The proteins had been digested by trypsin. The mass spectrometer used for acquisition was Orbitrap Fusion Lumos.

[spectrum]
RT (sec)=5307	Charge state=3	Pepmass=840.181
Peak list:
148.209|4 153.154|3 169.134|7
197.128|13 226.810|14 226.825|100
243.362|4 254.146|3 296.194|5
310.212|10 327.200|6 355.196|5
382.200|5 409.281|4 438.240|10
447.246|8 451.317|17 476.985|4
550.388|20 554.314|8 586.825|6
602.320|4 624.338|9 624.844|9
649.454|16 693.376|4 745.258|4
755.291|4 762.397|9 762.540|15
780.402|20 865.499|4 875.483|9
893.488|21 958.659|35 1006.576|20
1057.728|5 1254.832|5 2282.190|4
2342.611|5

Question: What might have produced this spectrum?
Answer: [TMTpro]-TSAESILTTGPVVPVIVVK[TMTpro] (0.99)

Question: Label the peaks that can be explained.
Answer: 451.317 -> y1+; 550.388 -> y2+; 649.454 -> y3+; 762.540 -> y4+; 958.659 -> y6+; 1057.728 -> y7+; 693.376 -> b4+; 780.402 -> b5+; 893.488 -> b6+; 1006.576 -> b7+; 762.397 -> b5-H2O+; 875.483 -> b6-H2O+; 169.134 -> PV-CO internal; 197.128 -> PV internal; 296.194 -> PVV internal; 310.212 -> PVI internal; 355.196 -> TGPV internal; 409.281 -> VPVI internal

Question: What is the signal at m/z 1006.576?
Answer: Ion b7+ is the peak at m/z 1006.576: the first 7 residues (TSAESIL), charge 1+.

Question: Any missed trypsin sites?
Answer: Zero missed sites.